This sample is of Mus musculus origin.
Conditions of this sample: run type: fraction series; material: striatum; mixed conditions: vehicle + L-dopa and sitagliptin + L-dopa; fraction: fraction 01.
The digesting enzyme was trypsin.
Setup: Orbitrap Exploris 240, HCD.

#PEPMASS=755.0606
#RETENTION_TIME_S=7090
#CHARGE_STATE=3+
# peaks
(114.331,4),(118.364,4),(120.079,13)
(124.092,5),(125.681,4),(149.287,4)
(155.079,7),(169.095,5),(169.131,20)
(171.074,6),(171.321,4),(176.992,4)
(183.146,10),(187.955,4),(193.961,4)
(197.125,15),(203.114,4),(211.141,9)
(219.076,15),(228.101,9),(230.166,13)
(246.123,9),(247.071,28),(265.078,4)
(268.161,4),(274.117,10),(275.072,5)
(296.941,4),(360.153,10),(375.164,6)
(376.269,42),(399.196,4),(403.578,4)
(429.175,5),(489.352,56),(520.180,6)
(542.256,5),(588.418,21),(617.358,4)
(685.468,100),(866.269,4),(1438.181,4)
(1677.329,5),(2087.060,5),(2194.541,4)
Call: DMLC(+57.02)ITEETFGPLAPVIK(+229.16)
Assignment confidence: 0.90
Mods: carbamidomethylation on C4 and a TMT 6/10/11-plex tag on K18; Formula: C99[13C]4H168N21[15N]O30S2; Precursor mass error: -10.7 ppm; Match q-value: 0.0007; Neutral mass: 2262.160 Da; Stretches of unproven order: D1-M2, I5-A14
Peak labels:
| m/z | ion |
|---|---|
| 685.468 | y4 |
| 489.352 | y2 |
| 376.269 | y1 |
| 247.071 | b2 |
| 588.418 | y3 |
| 169.131 | PV-CO internal |
| 219.076 | a2 |
| 197.125 | PV internal |
| 120.079 | imm F |
| 230.166 | intact tag |
| 183.146 | PL-CO internal |
| 274.117 | LC(+57.02) internal |
| 360.153 | b3 |
| 211.141 | PL internal |
| 246.123 | LC(+57.02)-CO internal |
| 155.079 | GP internal |
| 520.180 | b4 |
| 375.164 | C(+57.02)IT internal |
| 169.095 | AP internal |
| 268.161 | GPL internal |